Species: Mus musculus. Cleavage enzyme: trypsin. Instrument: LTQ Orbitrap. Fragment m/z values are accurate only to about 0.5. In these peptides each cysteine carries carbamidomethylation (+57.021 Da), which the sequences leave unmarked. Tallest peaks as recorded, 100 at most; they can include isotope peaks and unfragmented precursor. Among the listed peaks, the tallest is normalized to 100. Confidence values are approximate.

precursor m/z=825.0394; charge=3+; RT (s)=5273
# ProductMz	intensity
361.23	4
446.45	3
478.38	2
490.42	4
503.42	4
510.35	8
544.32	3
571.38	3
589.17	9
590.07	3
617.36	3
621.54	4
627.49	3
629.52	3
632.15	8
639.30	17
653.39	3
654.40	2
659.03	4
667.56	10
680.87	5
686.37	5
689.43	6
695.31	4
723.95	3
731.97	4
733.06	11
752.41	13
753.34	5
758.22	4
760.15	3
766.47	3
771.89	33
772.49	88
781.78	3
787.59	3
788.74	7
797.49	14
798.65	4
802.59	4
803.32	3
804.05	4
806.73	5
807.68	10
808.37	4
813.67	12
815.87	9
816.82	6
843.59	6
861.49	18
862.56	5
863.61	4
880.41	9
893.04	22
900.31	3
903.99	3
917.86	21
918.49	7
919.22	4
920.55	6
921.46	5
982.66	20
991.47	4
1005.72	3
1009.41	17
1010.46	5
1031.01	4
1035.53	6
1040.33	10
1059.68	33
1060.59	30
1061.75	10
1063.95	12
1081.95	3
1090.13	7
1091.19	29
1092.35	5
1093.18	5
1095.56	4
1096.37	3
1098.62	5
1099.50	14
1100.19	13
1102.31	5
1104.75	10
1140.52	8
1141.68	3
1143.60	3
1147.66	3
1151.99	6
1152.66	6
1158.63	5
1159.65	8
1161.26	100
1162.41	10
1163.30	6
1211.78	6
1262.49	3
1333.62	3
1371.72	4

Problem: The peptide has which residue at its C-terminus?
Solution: It is lysine (K).

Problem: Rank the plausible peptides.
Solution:
1) FQQDDAHIFCAMEQIEDEIK[+6.0201]	0.99

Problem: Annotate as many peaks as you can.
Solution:
mz,ion
510.35,y_4
632.15,b_10(2+)
639.30,y_5
667.56,b_11(2+)
686.37,y_11(2+)
733.06,b_12(2+)
752.41,y_6
753.34,y_6 iso1
797.49,b_13(2+)
861.49,b_14(2+)
880.41,y_7
917.86,b_15(2+)
920.55,y_15(2+)
982.66,b_16(2+)
991.47,y_8-18
1009.41,y_8
1010.46,y_8 iso1
1035.53,y_17(2+)
1040.33,b_17(2+)
1099.50,y_18(2+)
1104.75,b_18(2+)
1140.52,y_9
1141.68,y_9 iso1
1161.26,b_19(2+)
1262.49,b_10
1333.62,b_11
1371.72,y_11

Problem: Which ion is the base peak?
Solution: m/z 1161.26 corresponds to b_19(2+), i.e. the first 19 residues (FQQDDAHIFCAMEQIEDEI), charge 2+.

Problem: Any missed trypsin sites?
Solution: None.

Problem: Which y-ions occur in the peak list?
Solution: y4, y5, y6, y7, y8, y9, y11, y15, y17 and y18.